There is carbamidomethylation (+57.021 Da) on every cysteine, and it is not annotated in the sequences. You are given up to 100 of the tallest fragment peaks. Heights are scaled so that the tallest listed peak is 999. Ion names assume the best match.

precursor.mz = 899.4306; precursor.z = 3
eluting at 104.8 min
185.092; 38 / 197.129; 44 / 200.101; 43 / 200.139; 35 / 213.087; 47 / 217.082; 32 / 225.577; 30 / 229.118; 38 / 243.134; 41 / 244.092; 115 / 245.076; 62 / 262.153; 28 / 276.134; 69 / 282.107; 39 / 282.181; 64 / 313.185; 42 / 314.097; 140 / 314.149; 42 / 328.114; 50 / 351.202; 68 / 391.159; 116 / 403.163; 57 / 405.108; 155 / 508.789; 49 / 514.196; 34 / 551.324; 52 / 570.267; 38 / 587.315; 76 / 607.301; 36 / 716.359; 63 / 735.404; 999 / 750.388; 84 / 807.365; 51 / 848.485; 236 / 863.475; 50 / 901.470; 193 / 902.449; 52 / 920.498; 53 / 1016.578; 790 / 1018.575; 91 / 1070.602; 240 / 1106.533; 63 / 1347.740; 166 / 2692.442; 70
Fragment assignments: 185.092 (int. PS); 200.101 (int. AGA); 213.087 (int. DP); 217.082 (a2); 243.134 (int. LE); 244.092 (int. QD); 245.076 (b2); 276.134 (int. FQ); 282.181 (int. PAL); 313.185 (int. AGAL); 351.202 (y3); 391.159 (int. FQD); 403.163 (int. ECL); 405.108 (b3); 508.789 (y10^2); 551.324 (y5); 735.404 (y7); 848.485 (y8); 1016.578 (y10); 1347.740 (y13)
Shortlist:
1. DECLEAGALFQDPSFPALPSSLGFK 0.90
Mods: only the fixed ones; Elemental formula: C122H182N28O39S; Mass error: -5.2 ppm; Bonds covered: 8 of 24; Neutral mass: 2695.270 Da; Residues the ladder does not order: D1-E2, L4-D12, P13-F15, P16-A17, P19-S20, S21-L22, G23-K25

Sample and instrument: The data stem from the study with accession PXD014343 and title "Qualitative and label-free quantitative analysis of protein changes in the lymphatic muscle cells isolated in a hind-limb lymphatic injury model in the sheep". Sampled organism(s): Ovis aries. The sample: material: primary lymphatic muscle cells (cultured); medium: DMEM high glucose with 10% fetal bovine serum; pooling: cells pooled from three sheep by leg of origin. Enzymatic digestion was performed using trypsin. Instrument | Q Exactive.